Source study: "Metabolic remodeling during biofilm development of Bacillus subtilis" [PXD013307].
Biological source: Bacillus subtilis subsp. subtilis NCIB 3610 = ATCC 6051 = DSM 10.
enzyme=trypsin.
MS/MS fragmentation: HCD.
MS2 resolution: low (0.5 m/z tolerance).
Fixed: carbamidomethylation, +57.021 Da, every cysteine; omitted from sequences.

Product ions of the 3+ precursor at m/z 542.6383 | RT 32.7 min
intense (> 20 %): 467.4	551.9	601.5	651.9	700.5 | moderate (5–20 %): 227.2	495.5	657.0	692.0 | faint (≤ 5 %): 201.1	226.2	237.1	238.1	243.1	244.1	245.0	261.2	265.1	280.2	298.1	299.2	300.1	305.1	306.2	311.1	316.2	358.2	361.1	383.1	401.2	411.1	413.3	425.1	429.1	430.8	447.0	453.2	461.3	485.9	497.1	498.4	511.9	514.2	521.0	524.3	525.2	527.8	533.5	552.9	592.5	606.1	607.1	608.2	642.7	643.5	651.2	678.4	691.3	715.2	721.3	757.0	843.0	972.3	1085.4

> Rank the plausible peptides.
LIPTVIEQTNRGER 99%

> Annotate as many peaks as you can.
227.2 [b2]; 316.2 [y5^2+]; 430.8 [y7^2+]; 467.4 [y12^3+]; 495.5 [y8^2+]; 551.9 [y9^2+]; 601.5 [y10^2+]; 651.9 [y11^2+]; 700.5 [y12^2+]

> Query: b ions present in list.
b2.

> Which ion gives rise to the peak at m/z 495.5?
Identity of m/z 495.5: y8^2+ - the last 8 residues (EQTNRGER), charge 2+.

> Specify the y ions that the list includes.
y5, y7, y8, y9, y10, y11 and y12.

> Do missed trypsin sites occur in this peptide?
missed=1; after R11.